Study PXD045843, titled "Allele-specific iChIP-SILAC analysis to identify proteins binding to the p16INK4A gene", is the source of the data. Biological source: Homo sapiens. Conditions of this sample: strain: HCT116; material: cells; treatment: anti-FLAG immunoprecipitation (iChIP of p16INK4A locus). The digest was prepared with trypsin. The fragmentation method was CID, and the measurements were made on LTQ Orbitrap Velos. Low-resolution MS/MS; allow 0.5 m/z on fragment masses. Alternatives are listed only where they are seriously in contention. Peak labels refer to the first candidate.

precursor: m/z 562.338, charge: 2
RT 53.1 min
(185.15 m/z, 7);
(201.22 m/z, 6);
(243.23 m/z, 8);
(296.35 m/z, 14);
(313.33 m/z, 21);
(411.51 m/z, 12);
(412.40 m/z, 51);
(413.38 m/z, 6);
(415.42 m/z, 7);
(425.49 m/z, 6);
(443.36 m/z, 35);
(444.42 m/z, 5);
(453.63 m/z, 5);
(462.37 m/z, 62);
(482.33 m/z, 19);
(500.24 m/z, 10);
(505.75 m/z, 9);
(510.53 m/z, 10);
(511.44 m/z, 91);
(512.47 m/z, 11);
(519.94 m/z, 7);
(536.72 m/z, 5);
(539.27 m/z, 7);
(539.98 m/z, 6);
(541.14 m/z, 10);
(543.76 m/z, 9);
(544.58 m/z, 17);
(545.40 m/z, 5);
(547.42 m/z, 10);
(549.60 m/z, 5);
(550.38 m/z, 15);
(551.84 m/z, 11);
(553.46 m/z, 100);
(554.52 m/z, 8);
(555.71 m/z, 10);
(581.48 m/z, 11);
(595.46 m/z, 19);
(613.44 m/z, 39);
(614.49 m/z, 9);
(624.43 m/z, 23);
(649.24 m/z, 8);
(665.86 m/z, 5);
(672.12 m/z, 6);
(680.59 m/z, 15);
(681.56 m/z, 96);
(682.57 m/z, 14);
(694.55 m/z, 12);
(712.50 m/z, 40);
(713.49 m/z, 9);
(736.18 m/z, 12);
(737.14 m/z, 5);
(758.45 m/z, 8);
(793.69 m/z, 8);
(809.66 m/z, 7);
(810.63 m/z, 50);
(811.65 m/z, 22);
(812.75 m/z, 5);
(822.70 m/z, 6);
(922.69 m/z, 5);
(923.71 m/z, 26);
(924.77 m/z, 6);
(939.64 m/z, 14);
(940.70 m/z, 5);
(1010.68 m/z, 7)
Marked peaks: y1 = 185.15, b2 = 201.22, b3-H2O = 296.35, y2 = 313.33, y3 = 412.40, y3 isotope = 413.38, a4 = 415.42, b4-H2O = 425.49, b4 = 443.36, b4 isotope = 444.42, y8++ = 462.37, b5-H2O = 482.33, b5 = 500.24, y4 = 511.44, y4 isotope = 512.47, p-H2O++ = 553.46, b6-H2O = 595.46, b6 = 613.44, b6 isotope = 614.49, y5 = 624.43, y6 = 681.56, y6 isotope = 682.57, b7-H2O = 694.55, b7 = 712.50, b7 isotope = 713.49, b8-H2O = 793.69, y7 = 810.63, b8 = 811.65, b8 isotope = 812.75, b9-NH3 = 922.69, y8 = 923.71, y8 isotope = 924.77, b9 = 939.64, b9 isotope = 940.70, y9 = 1010.68
Matches: {"LSLEGIVVQR(+10)": 0.99}
Calculated mass: 1122.6636 Da
Neutral mass: 1122.661 Da
Order not shown by the fragments: none